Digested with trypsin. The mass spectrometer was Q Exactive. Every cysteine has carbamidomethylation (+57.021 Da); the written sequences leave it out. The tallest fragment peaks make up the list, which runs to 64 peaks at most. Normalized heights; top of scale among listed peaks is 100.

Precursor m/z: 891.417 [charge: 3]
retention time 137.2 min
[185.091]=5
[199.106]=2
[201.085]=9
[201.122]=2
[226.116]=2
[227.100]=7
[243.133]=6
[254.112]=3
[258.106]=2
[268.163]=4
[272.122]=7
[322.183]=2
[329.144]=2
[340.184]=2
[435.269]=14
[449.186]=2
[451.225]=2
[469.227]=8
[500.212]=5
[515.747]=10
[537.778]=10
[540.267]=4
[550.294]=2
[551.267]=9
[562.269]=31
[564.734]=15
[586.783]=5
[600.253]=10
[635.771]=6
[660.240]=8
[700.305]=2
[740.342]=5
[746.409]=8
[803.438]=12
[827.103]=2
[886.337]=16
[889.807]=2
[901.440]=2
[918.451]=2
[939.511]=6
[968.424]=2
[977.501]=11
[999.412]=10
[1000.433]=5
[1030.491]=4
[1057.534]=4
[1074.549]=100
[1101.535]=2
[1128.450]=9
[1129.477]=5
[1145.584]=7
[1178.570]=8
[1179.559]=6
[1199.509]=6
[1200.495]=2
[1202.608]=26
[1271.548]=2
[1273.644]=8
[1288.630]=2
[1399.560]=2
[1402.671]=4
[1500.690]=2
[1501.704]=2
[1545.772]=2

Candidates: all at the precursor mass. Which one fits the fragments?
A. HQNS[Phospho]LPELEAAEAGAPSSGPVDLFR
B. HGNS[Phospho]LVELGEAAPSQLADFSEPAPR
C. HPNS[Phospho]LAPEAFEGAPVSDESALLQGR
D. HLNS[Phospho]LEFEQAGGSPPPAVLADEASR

HQNS[Phospho]LPELEAAEAGAPSSGPVDLFR, listed as A.

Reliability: 99%
Assigned peaks:
m/z 322.183: y2 +FR
m/z 435.269: y3 +L
m/z 550.294: y4 +D
m/z 746.409: y6 +PV
m/z 803.438: y7 +G
m/z 977.501: y9 +SS
m/z 1074.549: y10 +P
m/z 537.778: y10^2
m/z 1145.584: y11 +A
m/z 1202.608: y12 +G
m/z 1273.644: y13 +A
m/z 1402.671: y14 +E
m/z 660.240: b5
m/z 886.337: b7 +PE
m/z 999.412: b8 +L
m/z 500.212: b8^2
m/z 1128.450: b9 +E
m/z 564.734: b9^2
m/z 1199.509: b10 +A
m/z 600.253: b10^2
m/z 635.771: b11^2 +A
m/z 1399.560: b12 +E
m/z 1057.534: y10-NH3
m/z 449.186: b4-H3PO4
m/z 562.269: b5-H3PO4
m/z 901.440: b8-H3PO4
m/z 451.225: b8-H3PO4^2
m/z 1030.491: b9-H3PO4
m/z 515.747: b9-H3PO4^2
m/z 1101.535: b10-H3PO4
m/z 551.267: b10-H3PO4^2
m/z 586.783: b11-H3PO4^2
m/z 1500.690: b15-H3PO4
m/z 185.091: int(PS)
m/z 199.106: int(PE-CO)
m/z 201.085: int(EA)
m/z 226.116: int(GAP)
m/z 227.100: int(PE)
m/z 243.133: int(EL)
m/z 254.112: int(EAA-H2O)
m/z 258.106: int(EAG)
m/z 272.122: int(EAA)
m/z 329.144: int(AEAG)
m/z 340.184: int(LPE)
m/z 469.227: int(PELE)
m/z 1501.704: b15-H3PO4 isotope